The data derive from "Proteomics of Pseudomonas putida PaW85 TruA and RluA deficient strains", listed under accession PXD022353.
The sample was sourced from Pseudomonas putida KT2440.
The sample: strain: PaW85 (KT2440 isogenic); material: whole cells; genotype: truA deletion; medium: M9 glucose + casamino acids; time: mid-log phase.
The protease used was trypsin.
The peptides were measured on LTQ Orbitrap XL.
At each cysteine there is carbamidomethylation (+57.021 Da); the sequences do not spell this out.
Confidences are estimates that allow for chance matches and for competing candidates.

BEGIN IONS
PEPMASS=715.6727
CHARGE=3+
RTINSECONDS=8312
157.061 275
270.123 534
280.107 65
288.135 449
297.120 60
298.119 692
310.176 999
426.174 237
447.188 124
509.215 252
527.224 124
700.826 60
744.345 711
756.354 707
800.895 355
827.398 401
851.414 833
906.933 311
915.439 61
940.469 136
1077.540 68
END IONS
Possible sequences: {"EWQTLSGEHHLAPFSDYK": "firm, 99%"}
Formula: C98H137N25O30
Bonds covered: 10 of 17
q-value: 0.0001
Protein: Polyamine:pyruvate transaminase (spuC-II, Q88CJ8)
Residues: 10-27
Measured neutral mass: 2143.996 Da
Order taken from the database: E1-W2, G7-H9, P13-D16, Y17-K18
Peak labels: 310.176 y2+ | 756.354 y6+ | 827.398 y7+ | 940.469 y8+ | 1077.540 y9+ | 700.826 y12++ | 744.345 y13++ | 800.895 y14++ | 851.414 y15++ | 915.439 y16++ | 906.933 y16-NH3++ | 298.119 b2-H2O+ | 426.174 b3-H2O+ | 527.224 b4-H2O+ | 288.135 a2+ | 447.188 internal PFSD